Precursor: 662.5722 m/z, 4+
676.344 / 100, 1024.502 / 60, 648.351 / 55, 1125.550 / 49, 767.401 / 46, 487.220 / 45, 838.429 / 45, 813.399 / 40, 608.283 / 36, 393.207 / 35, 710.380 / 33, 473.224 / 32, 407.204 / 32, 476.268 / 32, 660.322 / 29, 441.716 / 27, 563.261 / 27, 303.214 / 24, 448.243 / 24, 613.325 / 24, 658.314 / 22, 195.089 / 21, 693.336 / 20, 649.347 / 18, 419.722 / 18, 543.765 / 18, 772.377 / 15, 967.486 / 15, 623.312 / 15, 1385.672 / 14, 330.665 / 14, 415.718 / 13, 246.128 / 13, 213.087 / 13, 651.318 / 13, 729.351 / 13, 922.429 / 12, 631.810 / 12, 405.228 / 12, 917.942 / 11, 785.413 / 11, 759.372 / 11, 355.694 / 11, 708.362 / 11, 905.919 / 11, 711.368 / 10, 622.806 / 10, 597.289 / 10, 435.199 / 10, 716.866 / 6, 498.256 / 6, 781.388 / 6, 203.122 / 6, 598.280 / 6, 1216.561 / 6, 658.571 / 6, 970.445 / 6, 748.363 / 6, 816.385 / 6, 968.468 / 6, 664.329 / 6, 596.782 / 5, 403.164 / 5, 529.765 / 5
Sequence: YRDAGLHC[Carbamidomethyl]LELGHTGEAGPHAMVR (confidence 0.99)
Modifications: carbamidomethylation on C8
Theoretical neutral mass: 2646.2544 Da
Precursor mass error: +2.0 ppm
Explained intensity: 73%
Backbone bonds with an ion: 18 of 23
Annotated peaks: 405.228 y3; 476.268 y4; 613.325 y5; 710.380 y6; 355.694 y6^2+; 767.401 y7; 838.429 y8; 419.722 y8^2+; 967.486 y9; 1024.502 y10; 1125.550 y11; 631.810 y12^2+; 660.322 y13^2+; 716.866 y14^2+; 781.388 y15^2+; 917.942 y17^2+; 435.199 b3; 563.261 b5; 676.344 b6; 813.399 b7; 407.204 b7^2+; 487.220 b8^2+; 543.765 b9^2+; 608.283 b10^2+; 1385.672 b12; 693.336 b12^2+; 748.363 b21^3+; 622.806 y12-H2O^2+; 651.318 y13-H2O^2+; 772.377 y15-H2O^2+; 648.351 a6; 785.413 a7; 658.314 parent-NH3^4+; 195.089 internal GH; 403.164 internal C[Carbamidomethyl]LE; 623.312 y12-H2O^2+ isotope; 658.571 parent-NH3^4+ isotope

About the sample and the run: The sample originates from Homo sapiens. Experimental condition: material: cultured colon cancer cells; method: Q Exactive LC-MS/MS. Digestion: trypsin. The fragmentation method was HCD.